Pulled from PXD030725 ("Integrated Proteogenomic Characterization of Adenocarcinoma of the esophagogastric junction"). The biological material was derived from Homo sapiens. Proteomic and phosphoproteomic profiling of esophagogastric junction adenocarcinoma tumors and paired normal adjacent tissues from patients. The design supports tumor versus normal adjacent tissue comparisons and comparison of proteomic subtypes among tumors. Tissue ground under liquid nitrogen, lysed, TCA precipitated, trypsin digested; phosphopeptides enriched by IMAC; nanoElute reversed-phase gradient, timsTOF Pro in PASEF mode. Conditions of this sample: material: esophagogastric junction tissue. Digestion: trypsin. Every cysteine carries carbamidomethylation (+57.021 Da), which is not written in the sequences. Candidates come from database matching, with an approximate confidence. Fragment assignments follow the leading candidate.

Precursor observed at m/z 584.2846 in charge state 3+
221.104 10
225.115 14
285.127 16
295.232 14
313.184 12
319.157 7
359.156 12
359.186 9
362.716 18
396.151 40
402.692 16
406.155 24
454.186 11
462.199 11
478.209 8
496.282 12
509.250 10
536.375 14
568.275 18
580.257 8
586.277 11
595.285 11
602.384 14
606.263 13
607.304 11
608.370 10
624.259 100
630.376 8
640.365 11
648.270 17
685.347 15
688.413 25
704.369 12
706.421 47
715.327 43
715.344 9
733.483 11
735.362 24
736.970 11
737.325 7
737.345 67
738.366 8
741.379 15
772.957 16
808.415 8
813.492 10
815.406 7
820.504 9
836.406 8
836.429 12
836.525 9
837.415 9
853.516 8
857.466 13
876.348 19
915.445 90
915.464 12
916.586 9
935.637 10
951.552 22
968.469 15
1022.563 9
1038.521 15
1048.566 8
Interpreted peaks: y5 (715.327), y7 +SL (915.445), b3 +HEE (396.151), b5 +ID (624.259), b6 +L (737.345), b7 +V (836.406), y4-H2O (568.275), a7 (808.415)
Best candidate: HEEIDLVSLEEFYK, 90%
PTMs: none | Neutral mass: 1749.832 Da